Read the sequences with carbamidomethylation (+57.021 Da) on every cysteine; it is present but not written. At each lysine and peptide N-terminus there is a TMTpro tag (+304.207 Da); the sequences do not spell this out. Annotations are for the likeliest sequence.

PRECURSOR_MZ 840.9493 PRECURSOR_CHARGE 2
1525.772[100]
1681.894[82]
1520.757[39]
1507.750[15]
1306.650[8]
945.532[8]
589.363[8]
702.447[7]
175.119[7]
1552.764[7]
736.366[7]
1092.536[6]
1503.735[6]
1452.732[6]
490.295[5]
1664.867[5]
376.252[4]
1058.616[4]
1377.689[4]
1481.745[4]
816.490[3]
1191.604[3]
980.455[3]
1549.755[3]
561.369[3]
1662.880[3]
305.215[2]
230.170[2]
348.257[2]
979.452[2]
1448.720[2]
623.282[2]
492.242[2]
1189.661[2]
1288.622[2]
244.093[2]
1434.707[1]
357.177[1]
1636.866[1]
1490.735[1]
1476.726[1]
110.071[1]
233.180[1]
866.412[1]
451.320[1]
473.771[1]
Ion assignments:
945.53: b6
589.36: b3
702.45: b4
175.12: y1
736.37: y6
1092.54: y9
490.30: b2
376.25: b1
1058.62: b7
816.49: b5
1191.60: y10
561.37: a3
305.22: cleaved tag
348.26: a1
979.45: y8
623.28: y5
492.24: y4
1189.66: b8
1288.62: y11-NH3
357.18: int. INE
Possible identities: {"ANVINEIMSTER": "near certain, 99%"}
Molecular formula: C64[13C]7H122N18[15N]2O24S; Theoretical neutral mass: 1679.8837 Da; Precursor error: +0.2 ppm; Explained intensity: 21%; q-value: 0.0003; Protein's organism: Rattus norvegicus; Measured neutral mass: 1679.884 Da; Order not fixed by the main ion series: S9-E11

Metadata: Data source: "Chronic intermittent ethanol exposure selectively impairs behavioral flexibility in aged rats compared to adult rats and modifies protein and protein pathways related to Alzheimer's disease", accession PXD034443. Organism: Rattus norvegicus. Conditions of this sample: material: hippocampus; time: young adult (8 weeks old at start); tmt mix: ethanol gavage and water gavage rats; fraction: 4. The enzyme used for digestion was trypsin. Tandem mass spectra were obtained on Q Exactive HF.